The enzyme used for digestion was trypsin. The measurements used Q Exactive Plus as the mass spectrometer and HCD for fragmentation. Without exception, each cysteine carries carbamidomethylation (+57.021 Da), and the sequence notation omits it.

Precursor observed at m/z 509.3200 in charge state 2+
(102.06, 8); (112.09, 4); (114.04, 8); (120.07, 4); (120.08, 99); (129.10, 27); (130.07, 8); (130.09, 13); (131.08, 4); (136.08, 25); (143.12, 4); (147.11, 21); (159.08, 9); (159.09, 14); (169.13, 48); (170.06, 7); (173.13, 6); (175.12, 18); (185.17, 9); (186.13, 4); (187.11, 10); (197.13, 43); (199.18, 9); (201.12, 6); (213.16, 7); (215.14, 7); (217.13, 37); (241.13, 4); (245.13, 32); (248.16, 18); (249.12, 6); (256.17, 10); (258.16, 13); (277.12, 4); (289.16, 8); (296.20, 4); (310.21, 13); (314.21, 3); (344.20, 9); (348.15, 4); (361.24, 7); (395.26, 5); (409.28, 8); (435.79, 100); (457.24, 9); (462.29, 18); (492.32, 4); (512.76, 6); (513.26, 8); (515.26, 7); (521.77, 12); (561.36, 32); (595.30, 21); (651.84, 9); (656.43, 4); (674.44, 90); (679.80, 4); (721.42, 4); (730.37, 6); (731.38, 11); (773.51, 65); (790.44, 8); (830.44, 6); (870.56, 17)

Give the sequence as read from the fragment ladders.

Since the precursor at m/z 509.3200 has charge 2+, its neutral mass is 1016.625 Da.

The y ladder begins at 19.018 (water plus a proton) and is read from the C-terminus:
y1 147.11: +128.09 = K
y2 248.16: +101.05 = T
y3 361.24: +113.08 = L/I
y4 462.29: +101.05 = T
y5 561.36: +99.07 = V
y6 674.44: +113.08 = L/I
y7 773.51: +99.07 = V
y8 870.56: +97.05 = P
The last y ion falls 147.07 short of MH+, which corresponds to F

b ions in order from the N-terminus, measured from a proton (1.007):
b2 245.13: +244.12 = a mass that would fit F + P, or L/I + M
b3 344.20: +99.07 = V

The peptide matched here is FPVIVTLTK; its mass is calculated as 1016.627 Da. The ladders do not distinguish L from I.

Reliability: very high, 99%
Labelled peaks: 120.08 imm. F; 129.10 y1-H2O; 130.09 y1-NH3; 147.11 y1; 169.13 PV-CO internal; 173.13 VT-CO internal; 185.17 VI-CO internal; 197.13 PV internal; 201.12 VT internal; 213.16 VI internal; 215.14 TL internal; 217.13 a2; 245.13 b2; 248.16 y2; 296.20 IVT-H2O internal; 310.21 PVI internal; 314.21 IVT internal; 344.20 b3; 361.24 y3; 409.28 PVIV internal; 435.79 y8^2; 462.29 y4; 561.36 y5; 656.43 y6-H2O; 674.44 y6; 773.51 y7; 870.56 y8